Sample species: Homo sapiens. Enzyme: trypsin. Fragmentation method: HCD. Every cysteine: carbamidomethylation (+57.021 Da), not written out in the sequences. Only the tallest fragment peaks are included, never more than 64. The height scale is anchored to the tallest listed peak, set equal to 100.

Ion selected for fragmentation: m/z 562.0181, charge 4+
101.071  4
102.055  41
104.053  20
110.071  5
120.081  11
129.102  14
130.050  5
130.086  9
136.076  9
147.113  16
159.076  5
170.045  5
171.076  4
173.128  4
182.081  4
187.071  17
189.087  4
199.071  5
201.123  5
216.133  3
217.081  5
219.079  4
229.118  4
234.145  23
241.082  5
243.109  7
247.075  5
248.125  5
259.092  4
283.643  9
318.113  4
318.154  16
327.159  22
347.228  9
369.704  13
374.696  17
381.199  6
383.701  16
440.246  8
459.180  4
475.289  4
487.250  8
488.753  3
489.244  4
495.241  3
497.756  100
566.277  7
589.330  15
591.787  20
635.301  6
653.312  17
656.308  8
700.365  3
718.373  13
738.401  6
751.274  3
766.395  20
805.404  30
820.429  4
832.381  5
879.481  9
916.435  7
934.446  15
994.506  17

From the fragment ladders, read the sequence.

The precursor's neutral mass is 2244.043 Da, given m/z 562.0181 and charge 4+.

y ladder, read from the C-terminal end, beginning with water plus a proton (19.018):
y1 147.113: +128.095 = K
y2 234.145: +87.032 = S
y3 347.228: +113.083 = L/I
y4 475.289: +128.061 = Q
y5 589.330: +114.041 = N
y6 718.373: +129.043 = E
y7 805.404: +87.031 = S
y8 934.446: +129.042 = E
Remainder from the last y ion to MH+: 1310.60 = an unresolved gap

b fragments, read from the N-terminus, starting with one proton (1.007):
b? 381.199: +380.192 = an unresolved gap
b? 495.241: +114.042 = N
b? 566.277: +71.036 = A
b? 653.312: +87.035 = S
b? 766.395: +113.083 = L/I
b? 879.481: +113.086 = L/I
b? 994.506: +115.025 = D

From b 994.506, y 934.446 and the neutral mass: 317.11 = possibly M + W

Sequence with mass gaps: [gap 380.192]NASLLD[gap 317.11]ESENQLSK. L is written for L/I.

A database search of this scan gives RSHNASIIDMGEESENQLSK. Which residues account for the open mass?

380.192 Da is RSH, whose residues add up to 380.192.
317.11 Da is MGE, whose residues add up to 317.105.
Whole peptide: calculated 2244.044 Da, measured 2244.043.

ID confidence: confident, 99%
Ions assigned:
- 101.071: immonium Q
- 102.055: immonium E
- 104.053: immonium M
- 110.071: immonium H
- 129.102: y1-H2O
- 130.086: y1-NH3
- 147.113: y1
- 159.076: int. AS
- 173.128: int. SI-CO
- 187.071: int. GE
- 189.087: int. ES-CO
- 199.071: int. ES-H2O
- 201.123: int. SI
- 216.133: y2-H2O
- 217.081: int. ES
- 219.079: int. DM-CO
- 229.118: int. ID
- 234.145: y2
- 241.082: int. EE-H2O
- 243.109: int. NQ
- 247.075: int. DM
- 248.125: b4++
- 259.092: int. EE
- 283.643: b5++
- 318.113: int. MGE
- 318.154: b6-H2O++
- 327.159: b6++
- 347.228: y3
- 374.696: b7-H2O++
- 381.199: b3
- 383.701: b7++
- 440.246: b8++
- 459.180: int. SENQ
- 475.289: y4
- 488.753: b9-H2O++
- 489.244: b9-NH3++
- 495.241: b4
- 497.756: b9++
- 566.277: b5
- 589.330: y5
- 591.787: b11++
- 635.301: b6-H2O
- 653.312: b6
- 656.308: b12++
- 700.365: y6-H2O
- 718.373: y6
- 738.401: a7
- 766.395: b7
- 805.404: y7
- 879.481: b8
- 916.435: y8-H2O
- 934.446: y8
- 994.506: b9